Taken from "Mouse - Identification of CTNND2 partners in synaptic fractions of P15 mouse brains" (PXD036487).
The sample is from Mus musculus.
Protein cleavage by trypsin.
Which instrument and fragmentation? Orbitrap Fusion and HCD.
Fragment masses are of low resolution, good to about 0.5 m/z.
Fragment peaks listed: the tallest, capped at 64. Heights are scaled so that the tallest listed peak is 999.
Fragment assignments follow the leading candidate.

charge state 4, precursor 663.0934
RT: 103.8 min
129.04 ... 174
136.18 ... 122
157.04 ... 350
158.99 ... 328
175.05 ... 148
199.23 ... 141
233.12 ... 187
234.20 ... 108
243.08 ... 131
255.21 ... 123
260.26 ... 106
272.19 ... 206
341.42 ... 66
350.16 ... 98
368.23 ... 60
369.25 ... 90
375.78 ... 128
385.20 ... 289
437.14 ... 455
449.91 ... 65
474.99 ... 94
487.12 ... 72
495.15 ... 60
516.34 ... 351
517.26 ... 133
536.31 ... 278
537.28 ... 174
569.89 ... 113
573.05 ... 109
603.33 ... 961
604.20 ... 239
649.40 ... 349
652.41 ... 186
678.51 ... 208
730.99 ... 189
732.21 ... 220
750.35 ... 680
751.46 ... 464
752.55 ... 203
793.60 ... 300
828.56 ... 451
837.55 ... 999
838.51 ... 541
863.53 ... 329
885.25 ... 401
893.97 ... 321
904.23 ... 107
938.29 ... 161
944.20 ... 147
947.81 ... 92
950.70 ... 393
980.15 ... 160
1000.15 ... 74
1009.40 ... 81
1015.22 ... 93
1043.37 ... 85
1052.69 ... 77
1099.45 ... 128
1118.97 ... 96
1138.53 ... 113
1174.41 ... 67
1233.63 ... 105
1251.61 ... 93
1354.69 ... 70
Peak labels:
mz,ion
175.05,y1 +R
272.19,y2 +P
385.20,y3 +L
516.34,y4 +M
603.33,y5 +S
750.35,y6 +F
375.78,y6^2+
863.53,y7 +L
437.14,b4
536.31,b5 +V
649.40,b6 +L
678.51,b12^2+
487.12,b13^3+ +C
837.55,b15^2+ +QS
893.97,b16^2+ +I
950.70,b17^2+ +L
157.04,y1-18
255.21,y2-17
368.23,y3-17
828.56,b15-18^2+
1015.22,b18-18^2+
158.99,a2
793.60,b21^3+ or b14^2+
517.26,y4 isotope
604.20,y5 isotope
Likeliest peptide: SVIHVLPDEVEHCQSILFSMLPR
Chance of being right: 99%
Calculated monoisotopic mass: 2648.3455 Da; Matched intensity: 59%; Cleavages seen: 13 of 22; Measured neutral mass: 2648.344 Da